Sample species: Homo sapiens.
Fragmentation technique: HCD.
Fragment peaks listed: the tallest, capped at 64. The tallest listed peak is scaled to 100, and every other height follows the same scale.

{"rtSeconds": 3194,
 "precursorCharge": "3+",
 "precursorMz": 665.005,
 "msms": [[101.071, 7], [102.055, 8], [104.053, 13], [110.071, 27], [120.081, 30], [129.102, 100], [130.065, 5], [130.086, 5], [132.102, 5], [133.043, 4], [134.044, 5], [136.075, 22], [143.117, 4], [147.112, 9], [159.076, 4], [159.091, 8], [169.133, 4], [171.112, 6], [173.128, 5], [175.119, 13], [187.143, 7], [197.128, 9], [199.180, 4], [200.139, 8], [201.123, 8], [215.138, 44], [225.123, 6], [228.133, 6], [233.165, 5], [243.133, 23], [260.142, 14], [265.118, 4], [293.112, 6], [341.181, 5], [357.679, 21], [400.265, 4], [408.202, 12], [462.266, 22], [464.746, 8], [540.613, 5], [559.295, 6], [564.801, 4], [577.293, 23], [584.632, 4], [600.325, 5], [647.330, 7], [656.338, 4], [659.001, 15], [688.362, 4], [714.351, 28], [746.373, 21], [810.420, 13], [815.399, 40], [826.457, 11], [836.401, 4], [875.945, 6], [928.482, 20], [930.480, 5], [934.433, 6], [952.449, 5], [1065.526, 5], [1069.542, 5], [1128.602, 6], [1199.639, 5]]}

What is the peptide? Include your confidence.
EIMKYEASILTHDSSIR
Posterior probability: 0.99

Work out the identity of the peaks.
[(102.06, "a(1)"), (104.05, "immonium M"), (110.07, "immonium H"), (136.08, "immonium Y"), (159.08, "int AS"), (173.13, "int SI-CO"), (175.12, "y(1)"), (201.12, "int SI"), (215.14, "a(2)"), (225.12, "b(2)-H2O"), (243.13, "b(2)"), (260.14, "int MK"), (265.12, "int YE-CO"), (293.11, "int YE"), (357.68, "y(6)^2"), (408.20, "y(7)^2"), (462.27, "y(4)"), (464.75, "y(8)^2"), (540.61, "y(14)^3"), (564.80, "y(10)^2"), (577.29, "y(5)"), (600.33, "y(11)^2"), (659.00, "p-H2O^3"), (714.35, "y(6)"), (746.37, "y(13)^2"), (810.42, "y(14)^2"), (815.40, "y(7)"), (875.95, "y(15)^2"), (928.48, "y(8)"), (934.43, "b(8)-H2O"), (952.45, "b(8)"), (1065.53, "b(9)"), (1128.60, "y(10)"), (1199.64, "y(11)")]